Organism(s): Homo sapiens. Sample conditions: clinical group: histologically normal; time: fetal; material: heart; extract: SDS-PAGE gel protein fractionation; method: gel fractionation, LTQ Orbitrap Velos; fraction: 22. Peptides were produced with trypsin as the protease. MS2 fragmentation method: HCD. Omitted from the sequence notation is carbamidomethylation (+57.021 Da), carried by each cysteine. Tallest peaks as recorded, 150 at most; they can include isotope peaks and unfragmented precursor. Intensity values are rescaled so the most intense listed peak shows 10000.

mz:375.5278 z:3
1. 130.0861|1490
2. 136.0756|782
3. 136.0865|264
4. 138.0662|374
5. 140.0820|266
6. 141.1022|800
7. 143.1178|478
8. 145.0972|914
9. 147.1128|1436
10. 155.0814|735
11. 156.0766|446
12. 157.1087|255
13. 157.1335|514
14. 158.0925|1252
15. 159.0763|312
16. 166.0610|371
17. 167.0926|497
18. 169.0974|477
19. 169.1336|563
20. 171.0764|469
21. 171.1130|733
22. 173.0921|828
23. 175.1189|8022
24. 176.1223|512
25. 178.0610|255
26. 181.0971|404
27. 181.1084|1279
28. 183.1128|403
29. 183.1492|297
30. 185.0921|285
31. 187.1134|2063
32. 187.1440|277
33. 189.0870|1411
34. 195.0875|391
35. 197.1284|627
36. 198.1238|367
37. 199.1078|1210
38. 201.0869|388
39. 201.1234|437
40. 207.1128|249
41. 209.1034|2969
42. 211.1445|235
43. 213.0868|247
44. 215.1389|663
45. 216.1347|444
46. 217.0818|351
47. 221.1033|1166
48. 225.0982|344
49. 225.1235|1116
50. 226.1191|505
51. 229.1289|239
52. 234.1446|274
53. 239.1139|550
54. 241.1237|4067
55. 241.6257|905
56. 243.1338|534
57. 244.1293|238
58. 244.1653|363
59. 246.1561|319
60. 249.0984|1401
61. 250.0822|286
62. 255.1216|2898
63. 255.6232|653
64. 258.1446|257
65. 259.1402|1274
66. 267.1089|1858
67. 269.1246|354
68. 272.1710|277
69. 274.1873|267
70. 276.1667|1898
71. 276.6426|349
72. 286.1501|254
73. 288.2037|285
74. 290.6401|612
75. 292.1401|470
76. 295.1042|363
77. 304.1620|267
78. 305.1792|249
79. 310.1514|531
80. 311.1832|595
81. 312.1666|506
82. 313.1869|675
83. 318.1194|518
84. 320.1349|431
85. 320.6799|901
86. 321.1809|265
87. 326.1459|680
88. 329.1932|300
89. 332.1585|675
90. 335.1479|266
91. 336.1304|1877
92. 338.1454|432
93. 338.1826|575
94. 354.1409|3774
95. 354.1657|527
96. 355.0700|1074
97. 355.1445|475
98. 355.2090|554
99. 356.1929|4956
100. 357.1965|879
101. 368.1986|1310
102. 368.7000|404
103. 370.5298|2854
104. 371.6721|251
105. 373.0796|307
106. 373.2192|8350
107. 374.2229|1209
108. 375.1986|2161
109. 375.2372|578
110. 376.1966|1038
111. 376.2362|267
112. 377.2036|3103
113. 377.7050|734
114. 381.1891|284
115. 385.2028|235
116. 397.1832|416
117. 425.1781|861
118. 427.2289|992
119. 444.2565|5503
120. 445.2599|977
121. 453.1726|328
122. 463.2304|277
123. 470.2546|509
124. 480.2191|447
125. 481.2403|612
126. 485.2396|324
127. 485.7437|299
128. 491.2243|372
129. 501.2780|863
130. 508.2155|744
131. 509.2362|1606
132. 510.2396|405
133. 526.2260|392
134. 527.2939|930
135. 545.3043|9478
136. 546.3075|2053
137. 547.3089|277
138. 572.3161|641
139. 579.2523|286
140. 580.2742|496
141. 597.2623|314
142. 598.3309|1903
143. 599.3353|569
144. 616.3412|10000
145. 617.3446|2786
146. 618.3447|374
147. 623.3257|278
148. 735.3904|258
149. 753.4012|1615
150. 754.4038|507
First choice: (ac)-LSEHATAPTR (0.99)
Modifications: acetylation on the N-terminus
Calculated mass: 1123.5622 Da
Mass error: -0.5 ppm
Explained intensity: 72%
Bond coverage: 9 of 9
Residues whose order the peaks leave open: none
Matched peaks: {"175.1189": "y1", "276.1667": "y2", "373.2192": "y3", "187.1134": "y3^2+", "444.2565": "y4", "545.3043": "y5", "616.3412": "y6", "753.4012": "y7", "377.2036": "y7^2+", "485.2396": "y9^2+", "243.1338": "b2", "509.2362": "b4", "255.1216": "b4^2+", "580.2742": "b5", "290.6401": "b5^2+", "157.1087": "y1-H2O", "158.0925": "y1-NH3", "259.1402": "y2-NH3", "355.2090": "y3-H2O", "356.1929": "y3-NH3", "427.2289": "y4-NH3", "527.2939": "y5-H2O", "598.3309": "y6-H2O", "735.3904": "y7-H2O", "368.1986": "y7-H2O^2+", "225.1235": "b2-H2O", "354.1657": "b3-H2O", "491.2243": "b4-H2O", "332.1585": "b6-H2O^2+", "215.1389": "a2", "481.2403": "a4", "141.1022": "internal AP-CO", "145.0972": "internal AT-CO", "155.0814": "internal AT-H2O", "169.0974": "internal AP", "171.1130": "internal PT-CO", "173.0921": "internal AT", "181.0971": "internal PT-H2O", "181.1084": "internal HA-CO", "189.0870": "internal SE-CO", "199.1078": "internal PT", "209.1034": "internal HA", "217.0818": "internal SE", "226.1191": "internal ATA-H2O", "239.1139": "internal EH-CO", "244.1293": "internal ATA", "249.0984": "internal EH-H2O", "267.1089": "internal EH", "292.1401": "internal HAT-H2O", "310.1514": "internal HAT", "320.1349": "internal EHA-H2O", "336.1304": "internal SEH-H2O", "338.1454": "internal EHA", "354.1409": "internal SEH", "381.1891": "internal HATA", "425.1781": "internal SEHA", "176.1223": "y1 isotope", "255.6232": "b4^2+ isotope", "355.1445": "internal SEH isotope", "357.1965": "y3-NH3 isotope", "368.7000": "y7-H2O^2+ isotope", "374.2229": "y3 isotope", "377.7050": "y7^2+ isotope", "445.2599": "y4 isotope", "485.7437": "y9^2+ isotope", "510.2396": "b4 isotope", "546.3075": "y5 isotope", "547.3089": "y5 2nd isotope", "599.3353": "y6-H2O isotope", "617.3446": "y6 isotope", "618.3447": "y6 2nd isotope", "754.4038": "y7 isotope"}